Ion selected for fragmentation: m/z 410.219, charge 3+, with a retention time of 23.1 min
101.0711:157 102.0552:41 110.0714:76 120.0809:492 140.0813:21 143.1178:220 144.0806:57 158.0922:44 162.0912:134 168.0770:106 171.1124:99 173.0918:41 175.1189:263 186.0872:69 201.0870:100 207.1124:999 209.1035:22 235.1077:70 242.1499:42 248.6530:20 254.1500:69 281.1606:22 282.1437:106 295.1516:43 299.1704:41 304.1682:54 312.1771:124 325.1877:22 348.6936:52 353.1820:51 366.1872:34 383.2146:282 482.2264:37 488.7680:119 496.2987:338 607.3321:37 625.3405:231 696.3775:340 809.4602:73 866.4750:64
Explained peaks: 207.1124 a2 | 120.0809 Imm-F | 696.3775 y6 | 496.2987 y4 | 383.2146 y3 | 175.1189 y1 | 625.3405 y5 | 143.1178 internal-GL-CO | 101.0711 Imm-Q | 312.1771 y2 | 488.7680 y9-H2O²⁺ | 201.0870 internal-AE | 171.1124 internal-GL | 110.0714 Imm-H | 809.4602 y7 | 235.1077 b2 | 186.0872 internal-QG | 866.4750 y8 | 304.1682 y5-H2O²⁺ | 348.6936 y6²⁺ | 158.0922 y1-NH3 | 295.1516 y2-NH3 | 242.1499 internal-GLA | 173.0918 internal-AE-CO | 102.0552 Imm-E | 299.1704 internal-QGL | 607.3321 y5-H2O | 366.1872 y3-NH3 | 209.1035 internal-AH | 248.6530 y4²⁺
ID: SFQGLAELAHR
Estimated probability: 0.99
Also possible: n/a
Modified residues: none | Formula: C54H85N17O16 | Calculated mass: 1227.6360 Da | Matched intensity: 88% | Backbone bonds with an ion: 9 of 10 | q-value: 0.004

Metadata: Protein digestion was performed with trypsin. The instrument used was Q Exactive.